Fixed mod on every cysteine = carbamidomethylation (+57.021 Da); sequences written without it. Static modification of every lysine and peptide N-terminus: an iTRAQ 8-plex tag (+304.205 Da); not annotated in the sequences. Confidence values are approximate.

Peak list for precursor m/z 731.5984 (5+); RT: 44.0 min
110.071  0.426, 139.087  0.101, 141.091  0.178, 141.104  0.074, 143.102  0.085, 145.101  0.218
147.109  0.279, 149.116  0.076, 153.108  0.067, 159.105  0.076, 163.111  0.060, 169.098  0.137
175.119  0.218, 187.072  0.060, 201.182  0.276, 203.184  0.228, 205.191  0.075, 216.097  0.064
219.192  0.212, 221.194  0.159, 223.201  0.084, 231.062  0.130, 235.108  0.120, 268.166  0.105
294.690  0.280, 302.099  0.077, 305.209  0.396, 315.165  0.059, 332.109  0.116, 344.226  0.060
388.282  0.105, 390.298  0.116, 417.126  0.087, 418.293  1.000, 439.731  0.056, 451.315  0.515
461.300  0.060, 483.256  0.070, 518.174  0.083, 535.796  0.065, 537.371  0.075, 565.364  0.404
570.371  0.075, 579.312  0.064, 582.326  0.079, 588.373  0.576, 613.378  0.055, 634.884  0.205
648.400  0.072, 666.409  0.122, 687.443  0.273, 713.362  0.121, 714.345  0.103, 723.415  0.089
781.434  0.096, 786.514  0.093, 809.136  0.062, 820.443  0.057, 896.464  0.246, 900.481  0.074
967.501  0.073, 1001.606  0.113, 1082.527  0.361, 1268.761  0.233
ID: IFTN(deam)DADFSGITNDHKPAVSQVVHK - high
Mods: deamidation on N4 | Formula: C142[13C]21H257N42[15N]3O49 | Precursor error: -1.7 ppm | Intensity explained: 69% | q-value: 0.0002 | Order not fixed by the main ion series: S9-I11, T12-D14, H15-K16, P17-V19, S20-Q21
Identified fragments:
110.071  0.426 = imm(H), 139.087  0.101 = ?, 141.091  0.178 = ?, 141.104  0.074 = int(PA-CO), 143.102  0.085 = ?, 145.101  0.218 = ?
147.109  0.279 = ?, 149.116  0.076 = ?, 153.108  0.067 = ?, 159.105  0.076 = ?, 163.111  0.060 = ?, 169.098  0.137 = int(PA)
175.119  0.218 = ?, 187.072  0.060 = int(DA), 201.182  0.276 = ?, 203.184  0.228 = ?, 205.191  0.075 = ?, 216.097  0.064 = int(TN)
219.192  0.212 = ?, 221.194  0.159 = ?, 223.201  0.084 = ?, 231.062  0.130 = int(N(deam)D), 235.108  0.120 = int(FS), 268.166  0.105 = int(PAV)
294.690  0.280 = y2(2+), 302.099  0.077 = int(N(deam)DA), 305.209  0.396 = whole tag, 315.165  0.059 = int(VSQ), 332.109  0.116 = int(TN(deam)D), 344.226  0.060 = y3(2+)
388.282  0.105 = ?, 390.298  0.116 = a1, 417.126  0.087 = int(N(deam)DAD), 418.293  1.000 = b1, 439.731  0.056 = ?, 451.315  0.515 = y1
461.300  0.060 = ?, 483.256  0.070 = int(PAVSQ), 518.174  0.083 = ?, 535.796  0.065 = ?, 537.371  0.075 = a2, 565.364  0.404 = b2
570.371  0.075 = ?, 579.312  0.064 = ?, 582.326  0.079 = int(PAVSQV), 588.373  0.576 = y2, 613.378  0.055 = y11(3+), 634.884  0.205 = y9(2+)
648.400  0.072 = b3-H2O, 666.409  0.122 = b3, 687.443  0.273 = y3, 713.362  0.121 = ?, 714.345  0.103 = ?, 723.415  0.089 = y14(3+)
781.434  0.096 = b4, 786.514  0.093 = y4, 809.136  0.062 = y17(3+), 820.443  0.057 = ?, 896.464  0.246 = b5, 900.481  0.074 = ?
967.501  0.073 = b6, 1001.606  0.113 = y6, 1082.527  0.361 = b7, 1268.761  0.233 = y9

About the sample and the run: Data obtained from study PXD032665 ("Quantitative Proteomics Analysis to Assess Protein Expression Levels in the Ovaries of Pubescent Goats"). The sample analysed here came from Capra hircus. Sample details: strain: Anhui white goat; material: ovary; itraq mix: prepubertal and pubertal ovaries. The proteins were cleaved with trypsin. The spectra were recorded on Q Exactive HF.